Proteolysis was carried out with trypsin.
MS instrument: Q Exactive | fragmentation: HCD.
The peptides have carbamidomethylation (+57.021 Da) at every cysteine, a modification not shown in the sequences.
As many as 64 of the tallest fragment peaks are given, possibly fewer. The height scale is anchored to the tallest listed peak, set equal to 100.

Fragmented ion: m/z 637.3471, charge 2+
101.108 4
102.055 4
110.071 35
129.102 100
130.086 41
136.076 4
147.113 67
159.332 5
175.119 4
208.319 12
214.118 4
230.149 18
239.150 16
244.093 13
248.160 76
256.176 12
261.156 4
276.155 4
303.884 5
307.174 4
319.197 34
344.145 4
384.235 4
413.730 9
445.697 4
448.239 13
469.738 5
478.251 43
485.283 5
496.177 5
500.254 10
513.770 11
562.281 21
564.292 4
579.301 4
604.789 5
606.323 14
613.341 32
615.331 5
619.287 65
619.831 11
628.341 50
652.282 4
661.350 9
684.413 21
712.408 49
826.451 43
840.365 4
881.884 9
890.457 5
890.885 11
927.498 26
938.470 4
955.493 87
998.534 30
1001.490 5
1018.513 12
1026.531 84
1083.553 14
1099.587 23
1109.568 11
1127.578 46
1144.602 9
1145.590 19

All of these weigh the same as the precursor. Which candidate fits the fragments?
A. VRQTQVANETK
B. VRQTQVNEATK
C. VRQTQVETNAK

B = VRQTQVNEATK. Count the b and y ions that match: 16 for A, 22 for B and 13 for C.

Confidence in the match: 99%
Peak assignments: 101.108 = immonium K; 102.055 = immonium E; 129.102 = y1-18; 130.086 = y1-17; 147.113 = y1; 214.118 = internal VN; 230.149 = y2-18; 239.150 = b2-17; 244.093 = internal NE; 248.160 = y2; 256.176 = b2; 307.174 = b5(2+); 319.197 = y3; 384.235 = b3; 413.730 = b7(2+); 448.239 = y4; 469.738 = b8-17(2+); 478.251 = b8(2+); 485.283 = b4; 513.770 = b9(2+); 562.281 = y5; 564.292 = b10(2+); 579.301 = y10-17(2+); 613.341 = b5; 628.341 = p-18(2+); 661.350 = y6; 684.413 = a6; 712.408 = b6; 826.451 = b7; 890.457 = y8; 927.498 = a8; 938.470 = b8-17; 955.493 = b8; 998.534 = a9; 1001.490 = y9-17; 1018.513 = y9; 1026.531 = b9; 1099.587 = a10; 1109.568 = b10-18; 1127.578 = b10